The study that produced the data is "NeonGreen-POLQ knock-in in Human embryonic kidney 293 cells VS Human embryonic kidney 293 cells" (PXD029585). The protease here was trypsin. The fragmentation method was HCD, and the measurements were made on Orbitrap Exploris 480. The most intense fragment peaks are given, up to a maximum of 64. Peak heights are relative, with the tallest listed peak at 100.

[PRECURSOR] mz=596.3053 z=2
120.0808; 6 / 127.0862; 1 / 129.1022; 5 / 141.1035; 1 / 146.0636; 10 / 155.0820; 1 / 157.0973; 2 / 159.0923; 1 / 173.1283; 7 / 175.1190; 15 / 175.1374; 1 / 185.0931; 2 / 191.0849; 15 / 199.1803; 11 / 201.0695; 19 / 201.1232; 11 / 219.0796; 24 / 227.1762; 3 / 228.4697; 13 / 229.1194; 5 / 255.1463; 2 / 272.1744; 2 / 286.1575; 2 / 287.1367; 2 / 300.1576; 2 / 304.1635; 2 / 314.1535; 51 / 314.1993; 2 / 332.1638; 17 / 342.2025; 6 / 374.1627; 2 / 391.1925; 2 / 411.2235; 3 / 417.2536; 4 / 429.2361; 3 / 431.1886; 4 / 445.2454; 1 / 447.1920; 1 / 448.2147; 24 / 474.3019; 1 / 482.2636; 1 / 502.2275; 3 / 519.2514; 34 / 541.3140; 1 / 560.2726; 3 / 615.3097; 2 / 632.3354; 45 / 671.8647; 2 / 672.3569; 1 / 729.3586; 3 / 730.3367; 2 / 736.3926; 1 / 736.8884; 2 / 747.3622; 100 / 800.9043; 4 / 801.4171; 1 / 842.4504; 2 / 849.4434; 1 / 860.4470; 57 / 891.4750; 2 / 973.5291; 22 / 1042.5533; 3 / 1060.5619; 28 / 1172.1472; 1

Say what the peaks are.
173.1283 = internal SL-CO, 175.1190 = y1+, 191.0849 = a2+, 199.1803 = internal LI-CO, 201.0695 = b2-H2O+, 201.1232 = internal SL, 219.0796 = b2+, 227.1762 = internal LI, 229.1194 = internal ID, 287.1367 = y2-NH3+, 300.1576 = internal DLA, 304.1635 = y2+, 314.1535 = b3-H2O+, 332.1638 = b3+, 342.2025 = internal LID, 374.1627 = y3-NH3+, 391.1925 = y3+, 417.2536 = a4+, 429.2361 = internal SLID, 431.1886 = y4-NH3+, 445.2454 = b4+, 448.2147 = y4+, 502.2275 = y5-NH3+, 519.2514 = y5+, 560.2726 = b5+, 615.3097 = y6-NH3+, 632.3354 = y6+, 729.3586 = y7-H2O+, 730.3367 = y7-NH3+, 747.3622 = y7+, 801.4171 = b8+, 860.4470 = y8+, 973.5291 = y9+, 1042.5533 = y10-H2O+, 1060.5619 = y10+

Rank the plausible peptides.
MSLIDLAGSER
Chance of being right: 0.99

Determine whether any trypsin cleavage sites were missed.
Zero.

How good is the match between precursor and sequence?
The calculated m/z comes out at 596.3055, for an error of -0.4 ppm.